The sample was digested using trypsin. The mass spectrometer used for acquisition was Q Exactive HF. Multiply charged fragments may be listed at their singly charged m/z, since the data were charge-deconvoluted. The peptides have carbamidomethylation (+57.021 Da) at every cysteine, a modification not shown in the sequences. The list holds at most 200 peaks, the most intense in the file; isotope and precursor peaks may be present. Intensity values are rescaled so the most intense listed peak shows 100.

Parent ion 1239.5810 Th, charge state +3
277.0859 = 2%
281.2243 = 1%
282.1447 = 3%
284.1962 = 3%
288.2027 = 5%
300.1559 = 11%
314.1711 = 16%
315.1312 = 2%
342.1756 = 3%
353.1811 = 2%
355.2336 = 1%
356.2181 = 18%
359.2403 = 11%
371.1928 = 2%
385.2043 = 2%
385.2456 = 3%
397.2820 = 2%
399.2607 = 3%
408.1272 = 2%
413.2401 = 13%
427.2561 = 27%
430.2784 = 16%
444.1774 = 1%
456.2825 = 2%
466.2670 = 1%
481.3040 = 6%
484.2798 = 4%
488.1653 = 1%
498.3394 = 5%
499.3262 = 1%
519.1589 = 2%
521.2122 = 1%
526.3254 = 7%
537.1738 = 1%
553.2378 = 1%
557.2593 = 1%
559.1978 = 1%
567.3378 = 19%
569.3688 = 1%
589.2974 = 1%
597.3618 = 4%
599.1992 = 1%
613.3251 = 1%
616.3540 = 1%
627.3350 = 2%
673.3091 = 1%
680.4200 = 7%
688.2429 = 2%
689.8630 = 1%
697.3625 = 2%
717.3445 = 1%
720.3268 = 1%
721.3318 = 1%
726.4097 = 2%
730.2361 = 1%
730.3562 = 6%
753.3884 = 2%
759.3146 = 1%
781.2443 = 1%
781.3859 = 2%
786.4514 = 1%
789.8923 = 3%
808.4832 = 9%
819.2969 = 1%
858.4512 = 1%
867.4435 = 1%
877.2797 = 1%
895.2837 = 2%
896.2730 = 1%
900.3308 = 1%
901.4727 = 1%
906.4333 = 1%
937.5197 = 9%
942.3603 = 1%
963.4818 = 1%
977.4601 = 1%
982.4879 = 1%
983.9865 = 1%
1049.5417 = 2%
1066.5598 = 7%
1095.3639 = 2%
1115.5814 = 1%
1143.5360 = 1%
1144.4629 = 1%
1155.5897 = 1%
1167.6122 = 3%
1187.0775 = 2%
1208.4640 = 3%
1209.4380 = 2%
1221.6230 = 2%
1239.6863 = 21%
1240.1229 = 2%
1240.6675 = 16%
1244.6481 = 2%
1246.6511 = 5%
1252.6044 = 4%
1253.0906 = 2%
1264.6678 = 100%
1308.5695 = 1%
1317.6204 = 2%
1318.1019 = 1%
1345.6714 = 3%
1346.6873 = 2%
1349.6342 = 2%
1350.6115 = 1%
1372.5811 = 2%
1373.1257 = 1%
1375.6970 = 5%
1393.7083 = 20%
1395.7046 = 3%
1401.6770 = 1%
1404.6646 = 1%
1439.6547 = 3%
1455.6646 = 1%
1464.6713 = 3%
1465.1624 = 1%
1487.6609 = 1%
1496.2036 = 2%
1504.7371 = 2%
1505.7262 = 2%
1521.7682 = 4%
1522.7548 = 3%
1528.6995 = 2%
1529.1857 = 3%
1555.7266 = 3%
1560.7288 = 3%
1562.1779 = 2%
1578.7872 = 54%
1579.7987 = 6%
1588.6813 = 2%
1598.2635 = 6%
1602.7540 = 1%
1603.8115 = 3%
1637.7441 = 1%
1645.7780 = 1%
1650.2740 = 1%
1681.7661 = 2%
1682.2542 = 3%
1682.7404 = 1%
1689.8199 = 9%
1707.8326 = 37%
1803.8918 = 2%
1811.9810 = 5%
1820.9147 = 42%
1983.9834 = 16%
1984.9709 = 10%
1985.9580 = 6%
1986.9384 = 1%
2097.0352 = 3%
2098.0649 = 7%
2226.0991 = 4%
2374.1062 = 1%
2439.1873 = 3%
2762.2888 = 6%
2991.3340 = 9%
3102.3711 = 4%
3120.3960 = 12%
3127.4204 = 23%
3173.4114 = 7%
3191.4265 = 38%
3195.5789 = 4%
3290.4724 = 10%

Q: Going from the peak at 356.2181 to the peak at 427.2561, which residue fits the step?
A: A difference of 71.0380 is observed; it matches alanine (A), residue mass 71.0371.

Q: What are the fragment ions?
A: 1264.6678 -> y11, 1578.7872 -> y14, 1820.9147 -> y16, 3191.4265 -> y27, 1707.8326 -> y15, 427.2561 -> b4, 3127.4204 -> y27-64, 1393.7083 -> y12, 567.3378 -> y5, 356.2181 -> b3, 1983.9834 -> y17, 314.1711 -> internal LEA, 430.2784 -> y4, 413.2401 -> internal LEAV, 3120.3960 -> y26, 359.2403 -> y3, 300.1559 -> internal EAV, 3290.4724 -> y28, 1984.9709 -> y17 iso1, 1689.8199 -> y15-18, 937.5197 -> y8, 2991.3340 -> y25, 808.4832 -> y7, 526.3254 -> b5, 680.4200 -> y6, 3173.4114 -> y27-18, 1066.5598 -> y9, 1985.9580 -> y17 iso2, 2762.2888 -> y23, 1579.7987 -> y14 iso1, 1375.6970 -> y12-18, 288.2027 -> y2, 1246.6511 -> y11-18, 597.3618 -> b6, 3102.3711 -> y26-18, 1252.6044 -> y21^2, 1521.7682 -> y13, 2226.0991 -> y19, 789.8923 -> y14^2, 1167.6122 -> y10, 282.1447 -> internal EAV-18, 399.2607 -> a4, 371.1928 -> internal EQL, 277.0859 -> internal M[Oxidation]E, 1187.0775 -> y20^2, 315.1312 -> internal AEN, 781.3859 -> y14-17^2, 353.1811 -> internal EQL-18, 726.4097 -> b7, 408.1272 -> internal EMM[Oxidation], 1504.7371 -> y13-17, 697.3625 -> y12^2, 1803.8918 -> y16-17, 1049.5417 -> y9-17, 1373.1257 -> y23-17^2, 569.3688 -> a6, 521.2122 -> internal MM[Oxidation]EL, 1487.6609 -> y25-17^2, 983.9865 -> y17-17^2, 488.1653 -> internal ENDE, 553.2378 -> internal M[Oxidation]ELY

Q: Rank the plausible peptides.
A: {"LLEAVAENDEEMM[Oxidation]ELYLEGQEPTEEQLHAAIR": "90%", "LLEAVAENDEEM[Oxidation]MELYLEGQEPTEEQLHAAIR": "5%"}
The doubt is over which residue is modified.

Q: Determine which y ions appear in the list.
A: y2, y3, y4, y5, y6, y7, y8, y9, y10, y11, y12, y13, y14, y15, y16, y17, y19, y20, y21, y23, y25, y26, y27 and y28.

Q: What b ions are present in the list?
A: b3, b4, b5, b6 and b7.